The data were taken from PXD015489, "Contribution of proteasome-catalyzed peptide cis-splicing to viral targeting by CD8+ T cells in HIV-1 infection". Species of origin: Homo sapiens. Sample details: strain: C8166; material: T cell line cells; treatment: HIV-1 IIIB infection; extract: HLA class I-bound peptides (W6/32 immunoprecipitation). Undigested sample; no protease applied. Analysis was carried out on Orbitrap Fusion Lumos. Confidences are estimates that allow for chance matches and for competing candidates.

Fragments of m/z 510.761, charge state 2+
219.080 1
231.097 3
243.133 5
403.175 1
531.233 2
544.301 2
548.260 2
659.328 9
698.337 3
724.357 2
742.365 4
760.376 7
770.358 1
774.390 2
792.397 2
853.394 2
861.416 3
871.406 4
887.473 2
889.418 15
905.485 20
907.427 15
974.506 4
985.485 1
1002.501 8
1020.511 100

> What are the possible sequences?
#1 DMRQKTEL: 0.99

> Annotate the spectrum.
y7 905.49
b3 403.18
b4 531.23
b5 659.33
b6 760.38
b7 889.42
y2-H2O 243.13
y7-H2O 887.47
b6-H2O 742.37
b7-H2O 871.41
a2 219.08
p 1020.51
int MRQK 544.30

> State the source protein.
Terminal uridylyltransferase 4 (TUT4, Q5TAX3), residues 170 to 177.

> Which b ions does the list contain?
b3, b4, b5, b6 and b7.

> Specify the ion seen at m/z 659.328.
The ion at m/z 659.328 is b5, corresponding to the first 5 residues (DMRQK), charge 1+.